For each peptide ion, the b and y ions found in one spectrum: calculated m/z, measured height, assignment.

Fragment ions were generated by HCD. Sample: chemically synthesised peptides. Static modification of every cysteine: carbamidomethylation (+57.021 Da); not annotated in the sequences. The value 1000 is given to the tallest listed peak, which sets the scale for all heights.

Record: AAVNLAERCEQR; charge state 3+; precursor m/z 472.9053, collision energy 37
MZ = 143.081 y = 267 assignment = b2
MZ = 175.119 y = 233 assignment = y1
MZ = 242.150 y = 32 assignment = b3
MZ = 303.178 y = 438 assignment = y2
MZ = 356.193 y = 7 assignment = b4
MZ = 374.680 y = 194 assignment = y5^2+
MZ = 432.220 y = 33 assignment = y3
MZ = 439.201 y = 62 assignment = y6^2+
MZ = 474.719 y = 299 assignment = y7^2+
MZ = 531.261 y = 323 assignment = y8^2+
MZ = 588.283 y = 1000 assignment = y9^2+
MZ = 592.251 y = 110 assignment = y4
MZ = 637.817 y = 737 assignment = y10^2+
MZ = 673.336 y = 247 assignment = y11^2+
MZ = 877.394 y = 8 assignment = y6
MZ = 948.432 y = 13 assignment = y7

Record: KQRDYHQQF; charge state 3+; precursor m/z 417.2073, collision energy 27
MZ = 166.086 y = 690 assignment = y1
MZ = 294.145 y = 46 assignment = y2
MZ = 414.709 y = 908 assignment = b6^2+
MZ = 478.738 y = 1000 assignment = b7^2+
MZ = 528.289 y = 84 assignment = b4
MZ = 542.768 y = 545 assignment = b8^2+
MZ = 561.260 y = 150 assignment = y8^2+
MZ = 828.411 y = 180 assignment = b6

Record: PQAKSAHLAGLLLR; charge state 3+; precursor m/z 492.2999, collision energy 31
MZ = 175.119 y = 141 assignment = y1
MZ = 226.119 y = 398 assignment = b2
MZ = 288.203 y = 32 assignment = y2
MZ = 297.156 y = 81 assignment = b3
MZ = 360.693 y = 324 assignment = b7^2+
MZ = 378.261 y = 11 assignment = y7^2+
MZ = 401.287 y = 81 assignment = y3
MZ = 417.235 y = 303 assignment = b8^2+
MZ = 425.251 y = 18 assignment = b4
MZ = 446.790 y = 111 assignment = y8^2+
MZ = 452.754 y = 129 assignment = b9^2+
MZ = 481.264 y = 76 assignment = b10^2+
MZ = 482.309 y = 26 assignment = y9^2+
MZ = 512.283 y = 6 assignment = b5
MZ = 514.371 y = 67 assignment = y4
MZ = 525.825 y = 101 assignment = y10^2+
MZ = 537.806 y = 65 assignment = b11^2+
MZ = 571.393 y = 564 assignment = y5
MZ = 583.320 y = 18 assignment = b6
MZ = 589.872 y = 130 assignment = y11^2+
MZ = 594.348 y = 23 assignment = b12^2+
MZ = 625.391 y = 524 assignment = y12^2+
MZ = 642.430 y = 1000 assignment = y6
MZ = 650.890 y = 5 assignment = b13^2+
MZ = 689.420 y = 138 assignment = y13^2+
MZ = 720.379 y = 84 assignment = b7
MZ = 755.514 y = 381 assignment = y7
MZ = 892.573 y = 70 assignment = y8
MZ = 963.610 y = 39 assignment = y9
MZ = 1050.642 y = 61 assignment = y10
MZ = 1178.737 y = 8 assignment = y11

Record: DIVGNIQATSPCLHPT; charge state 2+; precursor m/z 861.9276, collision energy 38
MZ = 217.118 y = 395 assignment = y2
MZ = 229.118 y = 1000 assignment = b2
MZ = 328.187 y = 230 assignment = b3
MZ = 354.177 y = 404 assignment = y3
MZ = 385.208 y = 159 assignment = b4
MZ = 467.261 y = 48 assignment = y4
MZ = 499.251 y = 166 assignment = b5
MZ = 612.335 y = 128 assignment = b6
MZ = 627.292 y = 43 assignment = y5
MZ = 724.345 y = 368 assignment = y6
MZ = 811.377 y = 130 assignment = y7
MZ = 912.424 y = 120 assignment = y8
MZ = 983.461 y = 158 assignment = y9
MZ = 1111.520 y = 54 assignment = y10
MZ = 1224.604 y = 33 assignment = y11
MZ = 1395.669 y = 12 assignment = y13

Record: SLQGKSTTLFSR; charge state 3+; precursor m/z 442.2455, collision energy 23
MZ = 175.119 y = 15 assignment = y1
MZ = 201.123 y = 268 assignment = b2
MZ = 205.113 y = 32 assignment = y3^2+
MZ = 261.655 y = 55 assignment = y4^2+
MZ = 262.151 y = 74 assignment = y2
MZ = 312.179 y = 18 assignment = y5^2+
MZ = 329.182 y = 46 assignment = b3
MZ = 351.693 y = 7 assignment = b7^2+
MZ = 386.203 y = 6 assignment = b4
MZ = 402.217 y = 20 assignment = b8^2+
MZ = 409.219 y = 426 assignment = y3
MZ = 458.759 y = 14 assignment = b9^2+
MZ = 470.267 y = 34 assignment = y8^2+
MZ = 498.777 y = 369 assignment = y9^2+
MZ = 514.298 y = 14 assignment = b5
MZ = 522.303 y = 198 assignment = y4
MZ = 532.293 y = 20 assignment = b10^2+
MZ = 562.807 y = 1000 assignment = y10^2+
MZ = 601.330 y = 7 assignment = b6
MZ = 619.349 y = 21 assignment = y11^2+
MZ = 623.351 y = 78 assignment = y5
MZ = 702.378 y = 26 assignment = b7
MZ = 724.399 y = 24 assignment = y6
MZ = 803.426 y = 96 assignment = b8
MZ = 811.431 y = 70 assignment = y7
MZ = 916.510 y = 19 assignment = b9
MZ = 939.526 y = 5 assignment = y8
MZ = 996.547 y = 2 assignment = y9

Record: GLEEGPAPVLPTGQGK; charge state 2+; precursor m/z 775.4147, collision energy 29
MZ = 147.113 y = 14 assignment = y1
MZ = 171.113 y = 215 assignment = b2
MZ = 204.134 y = 78 assignment = y2
MZ = 300.155 y = 135 assignment = b3
MZ = 332.193 y = 13 assignment = y3
MZ = 389.214 y = 52 assignment = y4
MZ = 429.198 y = 60 assignment = b4
MZ = 448.764 y = 225 assignment = y9^2+
MZ = 484.282 y = 12 assignment = y10^2+
MZ = 486.219 y = 67 assignment = b5
MZ = 490.262 y = 30 assignment = y5
MZ = 532.809 y = 76 assignment = y11^2+
MZ = 561.319 y = 43 assignment = y12^2+
MZ = 587.315 y = 917 assignment = y6
MZ = 625.841 y = 10 assignment = y13^2+
MZ = 654.309 y = 110 assignment = b7
MZ = 700.399 y = 327 assignment = y7
MZ = 799.467 y = 42 assignment = y8
MZ = 850.430 y = 42 assignment = b9
MZ = 896.520 y = 1000 assignment = y9
MZ = 963.515 y = 61 assignment = b10
MZ = 967.557 y = 85 assignment = y10
MZ = 1064.610 y = 521 assignment = y11
MZ = 1121.631 y = 475 assignment = y12
MZ = 1250.674 y = 78 assignment = y13
MZ = 1379.717 y = 10 assignment = y14

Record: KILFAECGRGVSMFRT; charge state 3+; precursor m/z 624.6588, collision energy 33
MZ = 120.066 y = 165 assignment = y1
MZ = 242.186 y = 86 assignment = b2
MZ = 276.167 y = 17 assignment = y2
MZ = 355.270 y = 33 assignment = b3
MZ = 423.235 y = 8 assignment = y3
MZ = 505.764 y = 10 assignment = y9^2+
MZ = 554.276 y = 17 assignment = y4
MZ = 585.779 y = 89 assignment = y10^2+
MZ = 616.334 y = 31 assignment = b11^2+
MZ = 641.308 y = 25 assignment = y5
MZ = 650.300 y = 76 assignment = y11^2+
MZ = 685.819 y = 227 assignment = y12^2+
MZ = 740.376 y = 14 assignment = y6
MZ = 759.353 y = 487 assignment = y13^2+
MZ = 797.397 y = 35 assignment = y7
MZ = 798.905 y = 13 assignment = b14^2+
MZ = 815.895 y = 1000 assignment = y14^2+
MZ = 862.449 y = 28 assignment = b7
MZ = 872.437 y = 336 assignment = y15^2+

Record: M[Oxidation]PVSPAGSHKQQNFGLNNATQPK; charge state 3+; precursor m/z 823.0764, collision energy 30
MZ = 244.166 y = 692 assignment = y2
MZ = 245.095 y = 466 assignment = b2
MZ = 344.164 y = 932 assignment = b3
MZ = 431.196 y = 449 assignment = b4
MZ = 473.272 y = 173 assignment = y4
MZ = 658.352 y = 156 assignment = y6
MZ = 772.395 y = 170 assignment = y7
MZ = 794.416 y = 121 assignment = y14^2+
MZ = 906.461 y = 104 assignment = y16^2+
MZ = 934.972 y = 172 assignment = y17^2+
MZ = 942.500 y = 350 assignment = y9
MZ = 1019.017 y = 1000 assignment = y19^2+
MZ = 1062.533 y = 910 assignment = y20^2+
MZ = 1089.569 y = 178 assignment = y10
MZ = 1112.067 y = 255 assignment = y21^2+
MZ = 1160.593 y = 178 assignment = y22^2+
MZ = 1203.612 y = 188 assignment = y11